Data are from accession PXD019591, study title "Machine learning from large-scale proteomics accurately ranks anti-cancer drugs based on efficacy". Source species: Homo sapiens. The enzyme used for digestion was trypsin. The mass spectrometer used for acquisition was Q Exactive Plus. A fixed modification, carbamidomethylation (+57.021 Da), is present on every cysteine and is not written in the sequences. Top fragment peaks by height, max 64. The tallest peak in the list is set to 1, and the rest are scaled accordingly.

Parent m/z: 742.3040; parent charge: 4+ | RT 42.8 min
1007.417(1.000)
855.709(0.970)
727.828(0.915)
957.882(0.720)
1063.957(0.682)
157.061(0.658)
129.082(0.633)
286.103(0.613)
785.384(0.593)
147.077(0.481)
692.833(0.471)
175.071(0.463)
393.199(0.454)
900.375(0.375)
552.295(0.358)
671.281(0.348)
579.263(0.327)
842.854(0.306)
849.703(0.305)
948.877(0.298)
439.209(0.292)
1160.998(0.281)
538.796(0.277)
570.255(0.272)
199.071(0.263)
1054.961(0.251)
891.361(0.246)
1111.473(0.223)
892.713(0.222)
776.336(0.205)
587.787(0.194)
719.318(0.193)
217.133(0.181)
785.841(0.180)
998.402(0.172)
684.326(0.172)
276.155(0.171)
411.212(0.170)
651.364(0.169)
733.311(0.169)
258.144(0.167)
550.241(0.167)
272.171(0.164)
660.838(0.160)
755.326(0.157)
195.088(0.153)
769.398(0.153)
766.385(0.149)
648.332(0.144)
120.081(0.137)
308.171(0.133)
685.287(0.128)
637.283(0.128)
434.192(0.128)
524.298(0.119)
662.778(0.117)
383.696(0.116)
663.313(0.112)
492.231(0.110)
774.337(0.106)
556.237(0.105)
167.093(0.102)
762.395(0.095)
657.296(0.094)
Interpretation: SSEPFGHLVDDDDIS(+79.97)DQEDHRSEEK
Posterior probability: 0.99
Modifications: phosphorylation on S15
Molecular formula: C118H177N34O54P
Theoretical neutral mass: 2965.1887 Da
Precursor mass error: -0.6 ppm
Cleavages seen: 6 of 24
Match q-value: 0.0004
Observed mass: 2965.187 Da
Fragment matches:
1007.417(1.000) y17-H3PO4²⁺
855.709(0.970) ?
727.828(0.915) y12-H3PO4²⁺
957.882(0.720) y16-H3PO4²⁺
1063.957(0.682) y18-H3PO4²⁺
157.061(0.658) b2-H2O
129.082(0.633) ?
286.103(0.613) b3-H2O
785.384(0.593) y6
147.077(0.481) a2
692.833(0.471) ?
175.071(0.463) b2
393.199(0.454) y6²⁺
900.375(0.375) y15-H3PO4²⁺
552.295(0.358) internal-PFGHL
671.281(0.348) y11-H3PO4²⁺
579.263(0.327) y9²⁺
842.854(0.306) y14-H3PO4²⁺
849.703(0.305) ?
948.877(0.298) ?
439.209(0.292) internal-PFGH
1160.998(0.281) y20-H3PO4²⁺
538.796(0.277) ?
570.255(0.272) y9-H2O²⁺
199.071(0.263) ?
1054.961(0.251) ?
891.361(0.246) ?
1111.473(0.223) ?
892.713(0.222) ?
776.336(0.205) ?
587.787(0.194) ?
719.318(0.193) ?
217.133(0.181) ?
785.841(0.180) ?
998.402(0.172) ?
684.326(0.172) ?
276.155(0.171) y2
411.212(0.170) ?
651.364(0.169) internal-PFGHLV
733.311(0.169) ?
258.144(0.167) y2-H2O
550.241(0.167) ?
272.171(0.164) ?
660.838(0.160) ?
755.326(0.157) b14-H2O²⁺
195.088(0.153) internal-GH
769.398(0.153) ?
766.385(0.149) ?
648.332(0.144) y5
120.081(0.137) imm(F)
308.171(0.133) internal-GHL
685.287(0.128) ?
637.283(0.128) ?
434.192(0.128) ?
524.298(0.119) ?
662.778(0.117) ?
383.696(0.116) ?
663.313(0.112) ?
492.231(0.110) y4
774.337(0.106) ?
556.237(0.105) ?
167.093(0.102) internal-GH-CO
762.395(0.095) ?
657.296(0.094) ?